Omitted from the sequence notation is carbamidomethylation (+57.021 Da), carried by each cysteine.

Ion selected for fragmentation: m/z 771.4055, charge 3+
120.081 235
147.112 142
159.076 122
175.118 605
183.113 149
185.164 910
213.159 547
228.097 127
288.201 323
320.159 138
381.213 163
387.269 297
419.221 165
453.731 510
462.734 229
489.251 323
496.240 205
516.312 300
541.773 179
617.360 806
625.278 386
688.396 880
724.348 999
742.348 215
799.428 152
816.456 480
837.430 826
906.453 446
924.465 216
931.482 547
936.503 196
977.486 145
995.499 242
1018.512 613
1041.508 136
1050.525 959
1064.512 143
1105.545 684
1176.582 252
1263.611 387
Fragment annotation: {"175.12": "y1", "288.20": "y2", "387.27": "y3", "516.31": "y4", "617.36": "y5", "688.40": "y6", "816.46": "y7", "931.48": "y8", "1018.51": "y9", "1105.55": "y10", "1176.58": "y11", "1263.61": "y12", "1050.53": "y20 2+", "213.16": "b2", "837.43": "b8", "936.50": "b9", "799.43": "y7-NH3", "1041.51": "y20-H2O 2+", "185.16": "a2", "159.08": "internal SA", "381.21": "internal VPPS", "496.24": "internal PPSVD", "625.28": "internal PPSVDE"}
Putative peptide: IVPPSVDEVLSASSDQATEVIR
Reliability: firm, 99%
Mass error: +1.7 ppm | Intensity explained: 70% | Measured neutral mass: 2311.195 Da | Residues the ladder does not order: I1-V2, P3-E8

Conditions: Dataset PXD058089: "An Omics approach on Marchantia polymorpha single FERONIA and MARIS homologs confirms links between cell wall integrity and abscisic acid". The sample analysed here came from Marchantia polymorpha. Recorded for this sample: run type: fraction series; material: thallus with rhizoids; pooled conditions: Tak-1, Tak-2, Mpfer-1, Mpmri-1; extract: strong cation exchange fractionation; fraction: SCX fraction 5. Proteins were digested with trypsin. Fragmentation was carried out by HCD, with Q Exactive Plus as the instrument.